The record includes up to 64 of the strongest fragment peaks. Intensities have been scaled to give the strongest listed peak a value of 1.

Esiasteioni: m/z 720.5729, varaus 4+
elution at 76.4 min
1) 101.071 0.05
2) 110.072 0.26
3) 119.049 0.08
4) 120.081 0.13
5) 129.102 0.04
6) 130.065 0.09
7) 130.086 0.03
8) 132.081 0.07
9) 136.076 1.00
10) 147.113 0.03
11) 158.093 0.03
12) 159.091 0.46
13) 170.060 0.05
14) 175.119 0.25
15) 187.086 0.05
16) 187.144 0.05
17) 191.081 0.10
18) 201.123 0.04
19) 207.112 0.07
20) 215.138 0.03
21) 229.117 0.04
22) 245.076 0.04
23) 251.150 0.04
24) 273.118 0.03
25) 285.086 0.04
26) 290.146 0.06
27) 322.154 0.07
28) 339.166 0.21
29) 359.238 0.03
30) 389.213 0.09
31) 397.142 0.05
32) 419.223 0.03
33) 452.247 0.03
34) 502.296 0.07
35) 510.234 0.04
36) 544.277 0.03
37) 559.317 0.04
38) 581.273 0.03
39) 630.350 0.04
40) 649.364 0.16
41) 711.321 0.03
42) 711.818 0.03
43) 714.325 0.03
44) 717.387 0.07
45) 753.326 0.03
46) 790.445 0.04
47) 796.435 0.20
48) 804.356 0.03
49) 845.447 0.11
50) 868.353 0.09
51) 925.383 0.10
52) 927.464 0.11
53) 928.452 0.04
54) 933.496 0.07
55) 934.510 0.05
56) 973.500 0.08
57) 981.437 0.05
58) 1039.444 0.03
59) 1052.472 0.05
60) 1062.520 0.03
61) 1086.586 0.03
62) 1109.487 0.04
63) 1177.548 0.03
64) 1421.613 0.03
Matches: {"(cam)-DGWLHSGDIAYWDEDEHFFIVDR": "25%", "DGWLHSGD(cam)IAYWDEDEHFFIVDR": "5%", "DGWLHSGD(cam)LAYWDEDEHFFIVDR": "5%", "DGWLH(cam)SGDIAYWDEDEHFFIVDR": "5%"}
Precursor neutral mass: 2878.262 Da
Fragment assignments, assuming the first:
mz,ion
136.076,Y immonium
159.091,W immonium
110.072,H immonium
175.119,y1
796.435,y6
649.364,y5
120.081,F immonium
925.383,b8
389.213,y3
502.296,y4
933.496,y7
290.146,y2
397.142,internal-HSGD
201.123,internal-DI-CO
251.150,internal-LH
229.117,internal-DI
1109.487,b10
245.076,internal-DE
1062.520,y8
753.326,b6
273.118,y2-NH3
711.818,y11(2+) iso1
1421.613,y11
711.321,y11(2+)
1177.548,y9
158.093,y1-NH3
804.356,y12(2+)

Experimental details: The protein sample was treated with trypsin for digestion. MS/MS on Q Exactive, fragmentation by HCD.